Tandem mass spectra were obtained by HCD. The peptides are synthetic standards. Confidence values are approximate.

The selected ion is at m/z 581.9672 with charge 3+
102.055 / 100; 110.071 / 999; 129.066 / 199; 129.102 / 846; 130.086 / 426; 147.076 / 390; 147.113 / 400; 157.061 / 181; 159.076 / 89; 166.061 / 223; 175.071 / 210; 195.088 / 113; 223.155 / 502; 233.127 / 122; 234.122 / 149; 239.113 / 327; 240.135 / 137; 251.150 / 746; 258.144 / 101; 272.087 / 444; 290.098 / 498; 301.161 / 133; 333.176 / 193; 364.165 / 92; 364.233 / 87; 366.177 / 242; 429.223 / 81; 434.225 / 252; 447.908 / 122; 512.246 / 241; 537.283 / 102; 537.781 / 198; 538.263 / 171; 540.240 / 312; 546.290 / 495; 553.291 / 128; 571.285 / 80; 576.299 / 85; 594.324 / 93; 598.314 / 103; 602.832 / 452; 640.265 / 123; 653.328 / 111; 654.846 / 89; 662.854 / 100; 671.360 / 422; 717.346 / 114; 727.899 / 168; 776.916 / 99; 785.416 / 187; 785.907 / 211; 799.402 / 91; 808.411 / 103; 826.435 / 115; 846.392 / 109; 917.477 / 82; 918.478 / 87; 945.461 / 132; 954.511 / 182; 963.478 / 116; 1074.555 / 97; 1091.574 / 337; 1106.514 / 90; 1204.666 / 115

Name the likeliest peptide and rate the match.
SSDLHIHQRVHTGEK
Confidence: confident, 99%

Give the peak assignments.
immonium E (102.055) | immonium H (110.071) | y1-H2O (129.102) | y1-NH3 (130.086) | a2 (147.076) | y1 (147.113) | b2-H2O (157.061) | int(TG) (159.076) | b2 (175.071) | int(LH-CO) (223.155) | int(HT) (239.113) | int(LH) (251.150) | y2-H2O (258.144) | b3-H2O (272.087) | b3 (290.098) | y3 (333.176) | int(LHI) (364.233) | int(DLH) (366.177) | y4 (434.225) | a5 (512.246) | y9-H2O++ (537.283) | b9++ (537.781) | b5 (540.240) | y9++ (546.290) | y5 (571.285) | parent-NH3+++ (576.299) | y10-NH3++ (594.324) | y10++ (602.832) | b6 (653.328) | y11-NH3++ (662.854) | y11++ (671.360) | y12++ (727.899) | y13++ (785.416) | b14++ (799.402) | y8 (954.511) | b9 (1074.555) | y9 (1091.574) | y10 (1204.666)

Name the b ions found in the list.
b2, b3, b5, b6, b9 and b14.

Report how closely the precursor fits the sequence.
From the calculated m/z, 581.9677, an error of -0.8 ppm follows.

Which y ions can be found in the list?
y1, y3, y4, y5, y8, y9, y10, y11, y12 and y13.